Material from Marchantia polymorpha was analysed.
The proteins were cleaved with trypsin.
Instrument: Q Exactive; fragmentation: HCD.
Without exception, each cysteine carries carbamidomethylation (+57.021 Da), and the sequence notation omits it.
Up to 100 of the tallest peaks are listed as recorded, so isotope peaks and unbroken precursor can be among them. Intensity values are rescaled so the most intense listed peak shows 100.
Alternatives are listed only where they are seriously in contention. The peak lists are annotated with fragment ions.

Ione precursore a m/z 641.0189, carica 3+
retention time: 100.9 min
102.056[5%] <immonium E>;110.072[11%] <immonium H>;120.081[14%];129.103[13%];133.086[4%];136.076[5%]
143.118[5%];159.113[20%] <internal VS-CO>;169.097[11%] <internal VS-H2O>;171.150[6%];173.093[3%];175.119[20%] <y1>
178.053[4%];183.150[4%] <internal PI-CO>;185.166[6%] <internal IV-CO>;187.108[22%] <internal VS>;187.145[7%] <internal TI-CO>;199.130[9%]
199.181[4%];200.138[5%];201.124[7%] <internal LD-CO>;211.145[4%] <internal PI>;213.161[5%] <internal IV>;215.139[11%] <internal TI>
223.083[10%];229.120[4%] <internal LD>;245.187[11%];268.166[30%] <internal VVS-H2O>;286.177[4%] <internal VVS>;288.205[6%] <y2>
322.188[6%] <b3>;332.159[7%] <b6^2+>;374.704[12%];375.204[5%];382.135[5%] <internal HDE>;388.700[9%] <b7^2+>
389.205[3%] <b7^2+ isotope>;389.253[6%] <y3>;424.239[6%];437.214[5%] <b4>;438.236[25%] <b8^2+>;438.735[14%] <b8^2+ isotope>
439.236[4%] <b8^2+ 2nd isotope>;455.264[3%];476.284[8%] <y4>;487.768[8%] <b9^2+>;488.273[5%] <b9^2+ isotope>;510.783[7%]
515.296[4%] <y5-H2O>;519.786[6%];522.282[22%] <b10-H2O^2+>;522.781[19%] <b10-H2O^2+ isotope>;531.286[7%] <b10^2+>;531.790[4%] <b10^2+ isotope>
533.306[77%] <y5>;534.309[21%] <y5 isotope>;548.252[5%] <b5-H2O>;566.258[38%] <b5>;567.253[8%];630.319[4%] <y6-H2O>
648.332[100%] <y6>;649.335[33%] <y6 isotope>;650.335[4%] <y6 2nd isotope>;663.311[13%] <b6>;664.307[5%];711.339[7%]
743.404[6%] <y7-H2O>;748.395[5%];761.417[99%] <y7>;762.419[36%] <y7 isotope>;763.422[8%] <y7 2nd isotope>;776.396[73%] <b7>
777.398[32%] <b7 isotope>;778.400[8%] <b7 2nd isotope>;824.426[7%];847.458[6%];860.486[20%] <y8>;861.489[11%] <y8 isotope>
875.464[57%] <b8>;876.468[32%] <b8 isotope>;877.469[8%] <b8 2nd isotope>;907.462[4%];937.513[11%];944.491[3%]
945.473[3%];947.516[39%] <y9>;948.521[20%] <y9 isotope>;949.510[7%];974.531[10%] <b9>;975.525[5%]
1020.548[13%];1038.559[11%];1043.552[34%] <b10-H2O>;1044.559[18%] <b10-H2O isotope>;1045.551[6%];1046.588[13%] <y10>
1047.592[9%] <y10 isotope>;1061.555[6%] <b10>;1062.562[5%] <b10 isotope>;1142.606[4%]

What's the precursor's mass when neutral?
1920.035 Da, calculated as (m/z − 1.00728) × 3.

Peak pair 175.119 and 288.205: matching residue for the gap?
Subtraction gives 113.086, which matches the residue mass of leucine or isoleucine (L/I) (113.084).

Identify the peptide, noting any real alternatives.
ALHDEPIVVSVLDGSTIR
Match confidence: 99%

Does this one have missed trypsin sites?
None were missed.

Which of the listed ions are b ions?
b3, b4, b5, b6, b7, b8, b9 and b10.